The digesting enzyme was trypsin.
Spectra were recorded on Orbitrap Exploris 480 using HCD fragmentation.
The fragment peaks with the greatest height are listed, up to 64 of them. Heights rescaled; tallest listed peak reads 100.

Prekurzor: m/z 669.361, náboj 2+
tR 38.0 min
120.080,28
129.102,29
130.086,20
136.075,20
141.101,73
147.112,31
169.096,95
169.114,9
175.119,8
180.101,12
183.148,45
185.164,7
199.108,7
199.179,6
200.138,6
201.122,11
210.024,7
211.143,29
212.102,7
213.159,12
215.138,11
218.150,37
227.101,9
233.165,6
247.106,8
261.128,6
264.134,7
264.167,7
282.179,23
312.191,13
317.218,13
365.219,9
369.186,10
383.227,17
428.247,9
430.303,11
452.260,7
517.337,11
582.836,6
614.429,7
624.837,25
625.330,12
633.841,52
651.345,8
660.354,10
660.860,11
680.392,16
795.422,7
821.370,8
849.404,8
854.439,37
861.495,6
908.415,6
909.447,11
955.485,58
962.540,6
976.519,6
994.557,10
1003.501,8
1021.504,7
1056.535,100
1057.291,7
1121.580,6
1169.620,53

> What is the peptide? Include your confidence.
APLTTC[+71.0371]YSLVAK, fairly high, 90%

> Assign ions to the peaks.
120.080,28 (unassigned)
129.102,29 (y1-H2O)
130.086,20 (y1-NH3)
136.075,20 (imm Y)
141.101,73 (a2)
147.112,31 (y1)
169.096,95 (b2)
169.114,9 (unassigned)
175.119,8 (unassigned)
180.101,12 (unassigned)
183.148,45 (internal-PL-CO)
185.164,7 (internal-LV-CO)
199.108,7 (unassigned)
199.179,6 (unassigned)
200.138,6 (y2-H2O)
201.122,11 (y2-NH3)
210.024,7 (unassigned)
211.143,29 (internal-PL)
212.102,7 (unassigned)
213.159,12 (internal-LV)
215.138,11 (internal-LT)
218.150,37 (y2)
227.101,9 (unassigned)
233.165,6 (unassigned)
247.106,8 (unassigned)
261.128,6 (unassigned)
264.134,7 (unassigned)
264.167,7 (b3-H2O)
282.179,23 (b3)
312.191,13 (internal-PLT)
317.218,13 (y3)
365.219,9 (b4-H2O)
369.186,10 (unassigned)
383.227,17 (b4)
428.247,9 (unassigned)
430.303,11 (y4)
452.260,7 (unassigned)
517.337,11 (y5)
582.836,6 (unassigned)
614.429,7 (unassigned)
624.837,25 (y11-H2O++)
625.330,12 (y11-NH3++)
633.841,52 (y11++)
651.345,8 (unassigned)
660.354,10 (parent-H2O++)
660.860,11 (parent-H2O++ M+1)
680.392,16 (y6)
795.422,7 (unassigned)
821.370,8 (unassigned)
849.404,8 (unassigned)
854.439,37 (y7)
861.495,6 (unassigned)
908.415,6 (b8)
909.447,11 (unassigned)
955.485,58 (y8)
962.540,6 (unassigned)
976.519,6 (unassigned)
994.557,10 (unassigned)
1003.501,8 (b9-H2O)
1021.504,7 (b9)
1056.535,100 (y9)
1057.291,7 (unassigned)
1121.580,6 (unassigned)
1169.620,53 (y10)

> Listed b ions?
b2, b3, b4, b8 and b9.

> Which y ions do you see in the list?
y1, y2, y3, y4, y5, y6, y7, y8, y9, y10 and y11.

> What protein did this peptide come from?
Vitellogenin-3 (vit-3, Q9N4J2), residues 1325 to 1336; the same sequence is also encoded elsewhere (other genes: 2).

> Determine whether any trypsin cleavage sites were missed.
None were missed.